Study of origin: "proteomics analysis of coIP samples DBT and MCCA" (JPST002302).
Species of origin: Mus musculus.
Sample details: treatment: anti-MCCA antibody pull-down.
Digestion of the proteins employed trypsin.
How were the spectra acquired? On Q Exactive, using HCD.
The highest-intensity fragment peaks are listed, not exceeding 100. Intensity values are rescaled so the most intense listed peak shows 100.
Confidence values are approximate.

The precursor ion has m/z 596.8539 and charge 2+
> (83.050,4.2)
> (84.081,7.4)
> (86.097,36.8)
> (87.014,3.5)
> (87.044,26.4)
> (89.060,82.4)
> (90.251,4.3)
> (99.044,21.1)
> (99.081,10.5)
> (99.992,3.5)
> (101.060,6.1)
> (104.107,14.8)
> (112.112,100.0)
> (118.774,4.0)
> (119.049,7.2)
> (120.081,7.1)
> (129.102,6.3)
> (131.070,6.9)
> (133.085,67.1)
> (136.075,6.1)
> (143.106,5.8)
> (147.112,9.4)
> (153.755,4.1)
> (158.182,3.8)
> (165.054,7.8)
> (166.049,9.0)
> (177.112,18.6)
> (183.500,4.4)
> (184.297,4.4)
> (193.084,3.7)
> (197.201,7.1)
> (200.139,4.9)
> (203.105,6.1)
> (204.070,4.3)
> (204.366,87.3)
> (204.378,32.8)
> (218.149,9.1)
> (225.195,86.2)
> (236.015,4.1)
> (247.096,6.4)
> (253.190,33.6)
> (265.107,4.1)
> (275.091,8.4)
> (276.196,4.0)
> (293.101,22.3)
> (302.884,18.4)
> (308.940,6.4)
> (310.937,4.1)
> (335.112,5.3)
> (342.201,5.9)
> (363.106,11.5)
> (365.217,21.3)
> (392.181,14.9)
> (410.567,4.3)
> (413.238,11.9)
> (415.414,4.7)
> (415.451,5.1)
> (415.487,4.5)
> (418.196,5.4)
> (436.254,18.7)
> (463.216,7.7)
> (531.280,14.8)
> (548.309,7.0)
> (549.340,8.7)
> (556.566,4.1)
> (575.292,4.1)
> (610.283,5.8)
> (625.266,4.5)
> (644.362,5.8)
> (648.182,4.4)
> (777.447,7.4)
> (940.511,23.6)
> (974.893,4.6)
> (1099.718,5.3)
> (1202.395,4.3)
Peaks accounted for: {"K-NH3 immonium": 84.081, "L/I immonium": 86.097, "a1": 112.112, "F immonium": 120.081, "y1-H2O": 129.102, "Y immonium": 136.075, "y1": 147.112, "y2-H2O": 200.139, "y2": 218.149, "a2": 225.195, "b2": 253.190, "int DIL": 342.201, "y3": 365.217, "int LYD": 392.181, "int DILA": 413.238, "y4": 436.254, "b4": 531.280, "y5": 549.340, "b5": 644.362, "y7": 777.447, "y8": 940.511}
Likeliest peptide: [+26.0157]-ILYDILAFAK
P(correct): 90%
Mods: an acetaldehyde adduct on the N-terminus | Calculated monoisotopic mass: 1191.6903 Da | Error: +2.4 ppm | Explained intensity: 41% | Source protein: DnaJ homolog subfamily C member 10 (Dnajc10, Q9DC23) | Location: 439-448 | Measured neutral mass: 1191.693 Da | Order taken from the database: I1-L2